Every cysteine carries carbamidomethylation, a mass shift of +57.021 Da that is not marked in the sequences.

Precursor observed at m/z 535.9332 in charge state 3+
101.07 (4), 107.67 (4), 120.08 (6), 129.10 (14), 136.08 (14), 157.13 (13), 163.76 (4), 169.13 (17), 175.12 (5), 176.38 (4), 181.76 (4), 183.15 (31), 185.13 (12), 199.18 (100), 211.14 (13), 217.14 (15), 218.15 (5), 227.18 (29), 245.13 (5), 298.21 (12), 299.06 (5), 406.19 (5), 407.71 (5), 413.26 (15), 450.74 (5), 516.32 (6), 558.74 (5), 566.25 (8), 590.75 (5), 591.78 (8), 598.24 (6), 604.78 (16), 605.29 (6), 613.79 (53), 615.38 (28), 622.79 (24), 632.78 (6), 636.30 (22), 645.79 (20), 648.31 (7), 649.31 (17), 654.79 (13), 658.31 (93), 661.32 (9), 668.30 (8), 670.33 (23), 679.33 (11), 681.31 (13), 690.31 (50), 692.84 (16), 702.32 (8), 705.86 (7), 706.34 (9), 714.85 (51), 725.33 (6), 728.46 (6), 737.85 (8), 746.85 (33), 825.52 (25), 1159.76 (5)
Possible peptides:
- LLALYETISQAM[Oxidation]KA and a calcium ion in place of two protons (+37.947 Da), position not fixed by the fragments (0.30)
Neutral mass: 1604.778 Da
Identified fragments: 218.15 y2; 654.79 y11^2; 690.31 y12^2; 746.85 y13^2; 227.18 b2; 298.21 b3; 622.79 y11-CH4SO^2; 645.79 y11-H2O^2; 658.31 y12-CH4SO^2; 681.31 y12-H2O^2; 714.85 y13-CH4SO^2; 737.85 y13-H2O^2; 199.18 a2; 101.07 Q immonium; 136.08 Y immonium

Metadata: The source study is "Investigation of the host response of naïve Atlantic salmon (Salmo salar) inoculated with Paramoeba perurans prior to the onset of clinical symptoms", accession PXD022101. Sampled organism(s): Salmo salar. Serum diluted in Tris/SDS buffer, reduced with DTT, FASP clean-up, iodoacetamide alkylation, trypsin digestion, C18 StageTip desalting; 60 min C18 nanoLC gradient, Q Exactive data-dependent top-12 HCD, label-free. Recorded for this sample: material: blood serum. Proteolysis: trypsin. MS instrument: Q Exactive | fragmentation: HCD.